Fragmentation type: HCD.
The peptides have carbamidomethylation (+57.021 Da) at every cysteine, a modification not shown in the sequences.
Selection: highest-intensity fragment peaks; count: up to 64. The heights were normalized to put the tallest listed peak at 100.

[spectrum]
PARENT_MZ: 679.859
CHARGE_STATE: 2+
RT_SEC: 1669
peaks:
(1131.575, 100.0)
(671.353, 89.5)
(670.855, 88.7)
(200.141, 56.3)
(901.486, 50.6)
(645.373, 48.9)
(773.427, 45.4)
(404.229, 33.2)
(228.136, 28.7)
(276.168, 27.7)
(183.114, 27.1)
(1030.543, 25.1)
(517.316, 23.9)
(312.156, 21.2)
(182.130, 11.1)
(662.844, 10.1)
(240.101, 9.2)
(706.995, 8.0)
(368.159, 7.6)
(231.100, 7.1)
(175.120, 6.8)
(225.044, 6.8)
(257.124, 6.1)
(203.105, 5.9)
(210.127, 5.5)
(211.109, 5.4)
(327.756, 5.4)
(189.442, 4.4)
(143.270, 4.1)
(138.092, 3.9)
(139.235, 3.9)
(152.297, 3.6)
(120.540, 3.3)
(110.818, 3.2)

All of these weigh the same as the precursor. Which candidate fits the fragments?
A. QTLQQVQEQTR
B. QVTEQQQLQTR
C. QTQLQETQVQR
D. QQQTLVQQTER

The answer is B. Ion matches (b and y): 3 for A, 10 for B, 1 for C and 2 for D.

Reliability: firm, 99%
Labelled peaks:
- 175.120: y1
- 200.141: a2
- 203.105: internal TE-CO
- 210.127: b2-H2O
- 211.109: b2-NH3
- 228.136: b2
- 231.100: internal TE
- 257.124: internal QQ
- 276.168: y2
- 312.156: b3-NH3
- 404.229: y3
- 517.316: y4
- 645.373: y5
- 670.855: precursor-H2O²⁺
- 671.353: precursor-NH3²⁺
- 773.427: y6
- 901.486: y7
- 1030.543: y8
- 1131.575: y9